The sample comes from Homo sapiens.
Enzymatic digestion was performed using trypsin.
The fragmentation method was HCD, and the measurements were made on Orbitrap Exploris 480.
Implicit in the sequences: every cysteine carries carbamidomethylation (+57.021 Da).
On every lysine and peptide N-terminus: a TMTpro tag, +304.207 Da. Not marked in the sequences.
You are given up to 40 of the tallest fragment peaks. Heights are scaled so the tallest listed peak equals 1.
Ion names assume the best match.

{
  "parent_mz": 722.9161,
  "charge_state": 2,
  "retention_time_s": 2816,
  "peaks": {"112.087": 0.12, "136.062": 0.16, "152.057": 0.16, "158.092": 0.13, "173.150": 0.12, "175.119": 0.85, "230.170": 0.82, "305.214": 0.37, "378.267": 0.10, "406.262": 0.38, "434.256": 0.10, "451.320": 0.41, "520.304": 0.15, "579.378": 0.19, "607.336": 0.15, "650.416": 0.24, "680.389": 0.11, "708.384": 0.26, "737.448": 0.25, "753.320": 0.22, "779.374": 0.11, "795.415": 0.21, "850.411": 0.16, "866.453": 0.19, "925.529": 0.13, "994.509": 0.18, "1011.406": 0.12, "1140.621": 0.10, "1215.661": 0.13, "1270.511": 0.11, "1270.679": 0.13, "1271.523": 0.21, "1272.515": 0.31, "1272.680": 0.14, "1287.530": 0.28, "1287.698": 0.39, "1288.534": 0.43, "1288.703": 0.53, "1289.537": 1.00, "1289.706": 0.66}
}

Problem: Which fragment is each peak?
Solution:
305.214 → whole tag
378.267 → a1
406.262 → b1
451.320 → y1
520.304 → b2
579.378 → y2
607.336 → b3
650.416 → y3
680.389 → a4
708.384 → b4
737.448 → y4
795.415 → b5
866.453 → b6
925.529 → y6
994.509 → b7

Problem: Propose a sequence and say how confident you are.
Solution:
#1 TNSTSAQK - 0.99
Probably mixed in: EEESAMSSDR, 2+, precursor 722.83. Ions: y1 175.119, y7 753.320, b4 779.374, b5 850.411, y9 1011.406